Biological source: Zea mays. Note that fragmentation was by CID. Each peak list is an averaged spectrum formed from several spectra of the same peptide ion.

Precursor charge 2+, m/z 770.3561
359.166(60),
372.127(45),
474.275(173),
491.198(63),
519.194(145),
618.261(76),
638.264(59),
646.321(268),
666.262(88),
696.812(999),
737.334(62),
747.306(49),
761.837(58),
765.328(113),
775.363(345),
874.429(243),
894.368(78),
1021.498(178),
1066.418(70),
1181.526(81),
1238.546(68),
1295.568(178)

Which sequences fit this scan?
FPGGC(+57.02)FVEGDWLR
ID confidence: 0.99
Could also be: none

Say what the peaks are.
359.166: b4; 372.127: PGGC(+57.02) internal; 474.275: y3; 491.198: a5; 519.194: b5; 618.261: PGGC(+57.02)FV internal; 638.264: a6; 646.321: y5; 666.262: b6; 696.812: y12 2+; 737.334: a7; 761.837: parent-NH3 2+; 765.328: b7; 775.363: y6; 874.429: y7; 894.368: b8; 1021.498: y8; 1066.418: b10; 1181.526: y9; 1238.546: y10; 1295.568: y11

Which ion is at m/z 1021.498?
The ion y8 accounts for m/z 1021.498: the last 8 residues (FVEGDWLR), charge 1+.

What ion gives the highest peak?
Peak m/z 696.812 -> y12 2+: the last 12 residues (PGGCFVEGDWLR), charge 2+.

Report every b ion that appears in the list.
b4, b5, b6, b7, b8 and b10.

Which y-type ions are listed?
y3, y5, y6, y7, y8, y9, y10, y11 and y12.